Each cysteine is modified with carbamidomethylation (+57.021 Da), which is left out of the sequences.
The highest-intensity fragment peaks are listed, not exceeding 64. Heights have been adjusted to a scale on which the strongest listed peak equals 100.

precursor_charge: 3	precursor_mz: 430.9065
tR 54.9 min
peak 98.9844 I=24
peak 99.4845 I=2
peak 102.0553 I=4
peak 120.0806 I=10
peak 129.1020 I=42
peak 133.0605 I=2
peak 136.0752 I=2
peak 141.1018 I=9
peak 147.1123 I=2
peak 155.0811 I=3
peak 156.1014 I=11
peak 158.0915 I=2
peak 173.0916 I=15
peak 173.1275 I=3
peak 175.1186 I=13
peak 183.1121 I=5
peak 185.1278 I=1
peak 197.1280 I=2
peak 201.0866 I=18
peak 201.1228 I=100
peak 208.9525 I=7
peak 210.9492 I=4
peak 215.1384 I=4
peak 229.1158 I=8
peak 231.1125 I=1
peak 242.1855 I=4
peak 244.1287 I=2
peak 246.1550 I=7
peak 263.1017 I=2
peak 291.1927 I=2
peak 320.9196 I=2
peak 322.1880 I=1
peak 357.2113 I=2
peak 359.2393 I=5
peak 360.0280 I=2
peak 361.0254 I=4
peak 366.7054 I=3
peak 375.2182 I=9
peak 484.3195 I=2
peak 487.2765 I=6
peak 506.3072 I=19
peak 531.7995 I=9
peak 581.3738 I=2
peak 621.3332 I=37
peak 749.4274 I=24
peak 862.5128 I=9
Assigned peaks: imm(E) at 102.0553, imm(F) at 120.0806, y1-NH3 at 158.0915, internal AE-CO at 173.0916, y1 at 175.1186, internal IA at 185.1278, internal AE at 201.0866, a2 at 201.1228, b2 at 229.1158, internal IK at 242.1855, internal KD at 244.1287, y2 at 246.1550, internal DF at 263.1017, internal IKD at 357.2113, y3 at 359.2393, y6-NH3++ at 366.7054, y6++ at 375.2182, y8-H2O++ at 487.2765, y4 at 506.3072, y9++ at 531.7995, y5 at 621.3332, y6 at 749.4274, y7 at 862.5128
Candidates, best first:
#1 DIAEIKDFIAR | very strong
Formula: C58H95N15O18; Intensity explained: 69%; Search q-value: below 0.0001; Species: Phaeodactylum tricornutum; Precursor neutral mass: 1289.698 Da; Residues whose order the peaks leave open: D1-I2, A3-E4

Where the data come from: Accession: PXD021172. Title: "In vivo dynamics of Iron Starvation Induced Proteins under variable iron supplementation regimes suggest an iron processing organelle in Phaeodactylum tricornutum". The sample was prepared from Phaeodactylum tricornutum. Sample details: material: cells. Peptides were produced with trypsin as the protease. Acquisition instrument: Q Exactive Plus.